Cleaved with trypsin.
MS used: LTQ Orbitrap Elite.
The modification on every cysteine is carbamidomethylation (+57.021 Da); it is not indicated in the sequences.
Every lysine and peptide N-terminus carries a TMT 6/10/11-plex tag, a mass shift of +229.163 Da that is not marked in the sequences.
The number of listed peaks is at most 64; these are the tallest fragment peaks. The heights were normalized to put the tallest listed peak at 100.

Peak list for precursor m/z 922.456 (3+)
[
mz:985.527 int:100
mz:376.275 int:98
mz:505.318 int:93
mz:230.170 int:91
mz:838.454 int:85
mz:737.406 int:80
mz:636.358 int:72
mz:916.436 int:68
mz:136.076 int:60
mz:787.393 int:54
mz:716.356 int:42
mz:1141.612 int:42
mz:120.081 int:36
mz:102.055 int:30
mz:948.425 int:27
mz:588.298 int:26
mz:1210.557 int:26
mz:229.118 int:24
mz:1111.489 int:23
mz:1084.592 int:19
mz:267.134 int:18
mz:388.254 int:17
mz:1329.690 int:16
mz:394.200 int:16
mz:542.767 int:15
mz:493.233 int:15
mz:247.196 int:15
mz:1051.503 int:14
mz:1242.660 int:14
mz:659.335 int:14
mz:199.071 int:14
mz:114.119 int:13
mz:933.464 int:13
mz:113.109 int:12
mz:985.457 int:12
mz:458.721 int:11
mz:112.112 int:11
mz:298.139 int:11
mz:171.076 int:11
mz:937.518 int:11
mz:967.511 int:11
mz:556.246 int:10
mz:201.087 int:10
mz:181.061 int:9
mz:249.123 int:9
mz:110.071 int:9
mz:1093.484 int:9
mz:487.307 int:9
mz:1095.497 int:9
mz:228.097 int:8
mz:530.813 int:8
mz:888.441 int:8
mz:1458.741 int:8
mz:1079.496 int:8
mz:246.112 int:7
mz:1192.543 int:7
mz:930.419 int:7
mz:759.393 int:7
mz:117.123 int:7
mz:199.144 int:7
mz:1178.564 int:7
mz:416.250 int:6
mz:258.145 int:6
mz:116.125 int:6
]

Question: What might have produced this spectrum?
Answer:
#1 WGDAGAEYVVESTGIFTTM[Oxidation]EK	0.90

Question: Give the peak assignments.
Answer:
102.055  E immonium
120.081  F immonium
136.076  Y immonium
230.170  tag ion
376.275  y_1
388.254  a_1
416.250  b_1
487.307  y_2-H2O
505.318  y_2
588.298  b_3
659.335  b_4
716.356  b_5
787.393  b_6
888.441  a_7
916.436  b_7
937.518  y_6-CH4SO
1051.503  a_8
1079.496  b_8
1178.564  b_9